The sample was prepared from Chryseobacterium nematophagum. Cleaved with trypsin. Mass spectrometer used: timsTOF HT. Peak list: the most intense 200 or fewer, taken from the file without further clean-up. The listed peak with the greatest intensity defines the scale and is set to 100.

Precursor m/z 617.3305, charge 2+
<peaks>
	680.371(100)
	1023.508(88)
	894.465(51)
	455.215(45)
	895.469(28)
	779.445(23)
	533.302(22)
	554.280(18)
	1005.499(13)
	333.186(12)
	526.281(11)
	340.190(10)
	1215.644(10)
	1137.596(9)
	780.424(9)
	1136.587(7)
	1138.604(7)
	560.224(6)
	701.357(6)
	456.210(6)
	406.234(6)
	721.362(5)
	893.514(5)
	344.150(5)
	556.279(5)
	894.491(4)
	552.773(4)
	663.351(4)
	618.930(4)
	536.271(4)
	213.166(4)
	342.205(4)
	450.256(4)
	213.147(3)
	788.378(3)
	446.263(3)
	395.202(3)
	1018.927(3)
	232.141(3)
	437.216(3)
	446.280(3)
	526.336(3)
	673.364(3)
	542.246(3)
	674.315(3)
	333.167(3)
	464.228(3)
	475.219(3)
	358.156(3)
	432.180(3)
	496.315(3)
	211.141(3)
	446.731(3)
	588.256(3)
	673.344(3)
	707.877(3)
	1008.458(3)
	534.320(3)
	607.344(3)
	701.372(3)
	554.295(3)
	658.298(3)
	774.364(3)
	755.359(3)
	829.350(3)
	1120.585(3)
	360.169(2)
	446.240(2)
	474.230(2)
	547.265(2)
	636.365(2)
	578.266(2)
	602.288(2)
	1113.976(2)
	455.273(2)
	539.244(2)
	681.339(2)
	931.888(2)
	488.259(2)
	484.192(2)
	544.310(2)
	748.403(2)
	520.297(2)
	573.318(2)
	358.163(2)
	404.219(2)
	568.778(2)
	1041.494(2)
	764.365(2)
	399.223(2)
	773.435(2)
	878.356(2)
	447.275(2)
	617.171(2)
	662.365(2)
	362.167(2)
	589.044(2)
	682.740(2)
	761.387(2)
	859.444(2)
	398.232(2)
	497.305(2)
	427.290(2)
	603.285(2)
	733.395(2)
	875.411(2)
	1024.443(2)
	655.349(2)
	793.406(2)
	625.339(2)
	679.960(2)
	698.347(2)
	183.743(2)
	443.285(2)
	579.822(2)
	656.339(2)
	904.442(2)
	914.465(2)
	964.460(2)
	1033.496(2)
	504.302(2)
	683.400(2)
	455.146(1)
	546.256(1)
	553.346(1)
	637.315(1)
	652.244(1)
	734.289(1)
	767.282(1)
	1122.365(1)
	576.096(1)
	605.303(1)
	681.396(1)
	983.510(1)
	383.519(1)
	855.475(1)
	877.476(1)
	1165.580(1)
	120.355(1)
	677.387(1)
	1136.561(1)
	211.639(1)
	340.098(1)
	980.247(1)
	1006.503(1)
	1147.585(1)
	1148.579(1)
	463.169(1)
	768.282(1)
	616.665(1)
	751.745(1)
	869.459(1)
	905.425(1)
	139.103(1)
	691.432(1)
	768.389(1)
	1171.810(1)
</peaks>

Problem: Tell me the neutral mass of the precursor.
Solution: 1232.646 Da = 2 × (m/z − 1.00728).

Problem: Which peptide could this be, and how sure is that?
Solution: PIEDVFSITGR [very high, 99%]

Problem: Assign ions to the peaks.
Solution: 232.141 is y2 +GR, 333.186 is y3 +T, 446.280 is y4 +I, 533.302 is y5 +S, 680.371 is y6 +F, 779.445 is y7 +V, 894.465 is y8 +D, 1023.508 is y9 +E, 1136.587 is y10 +I, 211.141 is b2 +PI, 340.190 is b3 +E, 455.215 is b4 +D, 554.280 is b5 +V, 701.357 is b6 +F, 788.378 is b7 +S, 662.365 is y6-H2O, 663.351 is y6-NH3, 1005.499 is y9-H2O, 536.271 is b5-H2O, 358.163 is internal IED, 895.469 is y8 13C, 1006.503 is y9-H2O 13C, 1137.596 is y10 13C, 1138.604 is y10 13C2